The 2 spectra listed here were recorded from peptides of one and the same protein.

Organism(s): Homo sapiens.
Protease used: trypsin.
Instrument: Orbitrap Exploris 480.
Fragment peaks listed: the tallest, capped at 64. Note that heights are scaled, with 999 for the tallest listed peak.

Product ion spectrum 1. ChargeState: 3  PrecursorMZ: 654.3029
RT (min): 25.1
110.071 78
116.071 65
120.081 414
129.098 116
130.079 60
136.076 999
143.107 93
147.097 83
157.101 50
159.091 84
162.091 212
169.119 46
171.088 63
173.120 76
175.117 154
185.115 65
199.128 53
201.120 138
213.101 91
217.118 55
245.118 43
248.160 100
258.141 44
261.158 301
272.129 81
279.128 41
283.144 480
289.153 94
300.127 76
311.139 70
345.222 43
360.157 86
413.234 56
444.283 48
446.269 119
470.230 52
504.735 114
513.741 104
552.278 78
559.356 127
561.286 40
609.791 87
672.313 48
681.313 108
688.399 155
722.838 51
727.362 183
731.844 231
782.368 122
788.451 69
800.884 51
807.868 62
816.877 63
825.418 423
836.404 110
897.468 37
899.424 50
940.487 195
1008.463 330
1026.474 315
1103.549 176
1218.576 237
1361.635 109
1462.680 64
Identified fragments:
| m/z | ion |
|---|---|
| 175.117 | y1 +R |
| 345.222 | y3 +GL |
| 446.269 | y4 +T |
| 559.356 | y5 +I |
| 688.399 | y6 +E |
| 413.234 | y7++ +H |
| 940.487 | y8 +D |
| 1103.549 | y9 +Y |
| 552.278 | y9++ |
| 1218.576 | y10 +D |
| 609.791 | y10++ |
| 1361.635 | y11 +E(me) |
| 1462.680 | y12 +T |
| 731.844 | y12++ |
| 782.368 | y13++ +T |
| 899.424 | y15++ +FS |
| 311.139 | b2 +YF |
| 672.313 | y11-H2O++ |
| 722.838 | y12-H2O++ |
| 816.877 | y14-H2O++ |
| 283.144 | a2 |
| 110.071 | immonium H |
| 120.081 | immonium F |
| 136.076 | immonium Y |
Possible identities:
1. YFSTTE(me)DYDHEITGLR | 0.90

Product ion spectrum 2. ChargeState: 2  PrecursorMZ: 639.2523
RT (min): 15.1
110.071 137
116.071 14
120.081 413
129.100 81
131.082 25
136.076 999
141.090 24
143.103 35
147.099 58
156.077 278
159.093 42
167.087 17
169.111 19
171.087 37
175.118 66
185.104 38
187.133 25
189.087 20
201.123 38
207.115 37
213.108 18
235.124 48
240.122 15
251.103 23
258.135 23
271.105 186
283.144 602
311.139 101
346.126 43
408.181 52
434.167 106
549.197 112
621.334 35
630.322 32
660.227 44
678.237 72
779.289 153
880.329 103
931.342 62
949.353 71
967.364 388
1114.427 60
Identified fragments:
| m/z | ion |
|---|---|
| 156.077 | y1 +H |
| 271.105 | y2 +D |
| 434.167 | y3 +Y |
| 549.197 | y4 +D |
| 678.237 | y5 +E |
| 779.289 | y6 +T |
| 880.329 | y7 +T |
| 967.364 | y8 +S |
| 1114.427 | y9 +F |
| 311.139 | b2 +YF |
| 660.227 | y5-H2O |
| 949.353 | y8-H2O |
| 283.144 | a2 |
| 189.087 | int. ST |
| 346.126 | int. TED |
| 110.071 | immonium H |
| 120.081 | immonium F |
| 136.076 | immonium Y |
Possible identities:
1. YFSTTEDYDH | 0.99

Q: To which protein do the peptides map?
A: Pancreatic adenocarcinoma up-regulated factor (ZG16B, Q96DA0).

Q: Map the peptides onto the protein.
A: YFSTTEDYDH (27-36), YFSTTEDYDHEITGLR (27-42).

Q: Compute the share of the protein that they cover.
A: A total of 16 of 172 residues (9%).